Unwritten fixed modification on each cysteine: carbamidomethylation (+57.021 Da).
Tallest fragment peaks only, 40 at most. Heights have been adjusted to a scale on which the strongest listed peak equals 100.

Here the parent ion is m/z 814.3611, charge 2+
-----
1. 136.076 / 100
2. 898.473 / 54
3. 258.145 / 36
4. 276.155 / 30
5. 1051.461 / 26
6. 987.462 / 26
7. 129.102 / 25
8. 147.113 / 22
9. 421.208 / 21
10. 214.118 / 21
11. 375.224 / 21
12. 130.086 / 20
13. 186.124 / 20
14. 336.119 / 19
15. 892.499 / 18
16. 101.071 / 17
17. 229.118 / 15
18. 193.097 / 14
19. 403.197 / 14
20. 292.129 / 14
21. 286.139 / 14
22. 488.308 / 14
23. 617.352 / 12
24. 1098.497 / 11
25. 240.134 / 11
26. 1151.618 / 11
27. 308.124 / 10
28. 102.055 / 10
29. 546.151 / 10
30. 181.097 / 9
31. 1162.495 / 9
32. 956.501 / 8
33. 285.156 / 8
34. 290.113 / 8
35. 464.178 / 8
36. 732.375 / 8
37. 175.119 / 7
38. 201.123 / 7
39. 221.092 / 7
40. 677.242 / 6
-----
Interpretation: IN(deam)GYQGDM(ox)DELVEK 98%
Elemental formula: C68H106N16O28S; Intensity explained: 66%; Bond coverage: 9 of 13; Neutral mass: 1626.708 Da
Fragment annotation: 147.113 is y1, 276.155 is y2, 375.224 is y3, 488.308 is y4, 617.352 is y5, 732.375 is y6, 1051.461 is y9, 229.118 is b2, 286.139 is b3, 129.102 is y1-H2O, 130.086 is y1-NH3, 987.462 is y9-CH4SO, 1162.495 is y10-NH3, 201.123 is a2, 258.145 is a3, 193.097 is internal GY-CO, 221.092 is internal GY, 292.129 is internal YQ, 336.119 is internal N(deam)GY, 464.178 is internal N(deam)GYQ, 101.071 is Imm-Q, 102.055 is Imm-E, 136.076 is Imm-Y

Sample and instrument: The sample originates from Synechococcus elongatus PCC 7942 = FACHB-805. Isolated thylakoid membranes digested in-solution with trypsin (Rapigest, ammonium bicarbonate), C18 StageTip desalting; nanoLC-MS/MS on a Q Exactive in data-dependent top-10 mode; label-free quantification in Progenesis QI. Sample conditions: strain: PCC 7942; material: isolated thylakoid membranes; genotype: wild type; medium: BG11; treatment: growth light (40 µmol photons m-2 s-1); time: 14 days. Digestion protease: trypsin. Note that the instrument was Q Exactive.